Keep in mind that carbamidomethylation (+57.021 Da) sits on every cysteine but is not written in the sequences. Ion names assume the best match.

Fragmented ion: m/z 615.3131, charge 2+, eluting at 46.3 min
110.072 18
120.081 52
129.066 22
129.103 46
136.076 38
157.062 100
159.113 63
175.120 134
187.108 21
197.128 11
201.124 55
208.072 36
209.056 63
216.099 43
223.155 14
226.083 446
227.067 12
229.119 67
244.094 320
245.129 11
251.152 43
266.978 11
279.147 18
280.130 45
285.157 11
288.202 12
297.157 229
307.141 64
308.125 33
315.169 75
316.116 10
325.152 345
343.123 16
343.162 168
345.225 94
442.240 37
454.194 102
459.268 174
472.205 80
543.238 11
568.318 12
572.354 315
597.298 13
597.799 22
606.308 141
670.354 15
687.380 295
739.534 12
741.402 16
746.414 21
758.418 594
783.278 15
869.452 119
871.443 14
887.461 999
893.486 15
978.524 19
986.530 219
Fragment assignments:
175.120  y1+
201.124  VE-CO internal
216.099  a2+
226.083  b2-H2O+
227.067  b2-NH3+
229.119  VE internal
244.094  b2+
285.157  ING internal
288.202  y2+
315.169  a3+
316.116  EAD internal
325.152  b3-H2O+
343.162  b3+
345.225  y3+
442.240  y4-NH3+
454.194  b4-H2O+
459.268  y4+
472.205  b4+
543.238  b5+
572.354  y5+
606.308  precursor-H2O++
670.354  y6-NH3+
687.380  y6+
758.418  y7+
869.452  y8-H2O+
887.461  y8+
986.530  y9+
Candidate peptides: {"Q(deam)NVEADINGLR": 0.95}
Modifications: deamidation on Q1; Error: +5.6 ppm; Cleavages seen: 9 of 10; Protein's organism: Homo sapiens; Observed mass: 1228.612 Da

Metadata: Sampled organism(s): Homo sapiens. The method of fragmentation was HCD.